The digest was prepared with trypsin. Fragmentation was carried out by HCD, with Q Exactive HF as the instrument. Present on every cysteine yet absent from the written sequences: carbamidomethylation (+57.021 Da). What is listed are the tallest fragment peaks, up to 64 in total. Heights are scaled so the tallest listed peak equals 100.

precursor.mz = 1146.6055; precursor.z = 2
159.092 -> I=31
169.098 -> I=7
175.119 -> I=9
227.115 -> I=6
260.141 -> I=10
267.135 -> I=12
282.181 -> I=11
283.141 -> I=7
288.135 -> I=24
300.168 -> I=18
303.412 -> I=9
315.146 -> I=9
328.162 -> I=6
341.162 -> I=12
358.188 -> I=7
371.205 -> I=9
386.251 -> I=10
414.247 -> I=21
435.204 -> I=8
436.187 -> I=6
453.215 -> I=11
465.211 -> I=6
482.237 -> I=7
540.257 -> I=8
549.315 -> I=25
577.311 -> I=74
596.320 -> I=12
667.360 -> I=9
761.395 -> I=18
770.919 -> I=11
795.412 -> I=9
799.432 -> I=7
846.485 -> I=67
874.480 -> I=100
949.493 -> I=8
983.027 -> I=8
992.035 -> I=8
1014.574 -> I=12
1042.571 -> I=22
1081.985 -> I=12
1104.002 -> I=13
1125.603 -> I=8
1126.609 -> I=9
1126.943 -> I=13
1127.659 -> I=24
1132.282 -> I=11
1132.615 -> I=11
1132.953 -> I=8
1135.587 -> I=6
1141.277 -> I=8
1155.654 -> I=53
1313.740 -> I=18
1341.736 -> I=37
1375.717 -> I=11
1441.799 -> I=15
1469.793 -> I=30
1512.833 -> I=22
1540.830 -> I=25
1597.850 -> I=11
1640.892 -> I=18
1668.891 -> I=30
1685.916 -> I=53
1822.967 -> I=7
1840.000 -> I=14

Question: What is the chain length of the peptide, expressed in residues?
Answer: It has 20 residues.

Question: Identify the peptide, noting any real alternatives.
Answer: SRGIYPSLPALWQAGAK[Carbamyl]WTF
Certainty: 0.90
Alternative assignments: none

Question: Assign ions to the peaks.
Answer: y2 267.135, y3 453.215, b4 414.247, b5 577.311, b7 761.395, b8 874.480, b10 1042.571, b11 1155.654, b12 1341.736, b13 1469.793, b14 1540.830, b14^2 770.919, b15 1597.850, b15^2 799.432, b16 1668.891, b17 1840.000, y3-18 435.204, b2-17 227.115, b17-17 1822.967, a4 386.251, a5 549.315, a8 846.485, a10 1014.574, a11 1127.659, a12 1313.740, a13 1441.799, a14 1512.833, a16 1640.892, int(PA) 169.098, int(WT-28) 260.141, int(LPA) 282.181, int(WT) 288.135, int(GAK[Carbamyl]) 300.168, int(WQ) 315.146, int(QAGA) 328.162, int(K[Carbamyl]W) 358.188, int(AGAK[Carbamyl]) 371.205, int(PALWQ) 596.320, int(PALWQA) 667.360, imm W 159.092

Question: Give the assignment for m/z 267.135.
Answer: mz=267.135; ion=y2; description=the last 2 residues (TF), charge 1+

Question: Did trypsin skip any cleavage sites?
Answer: 1 found, after R2.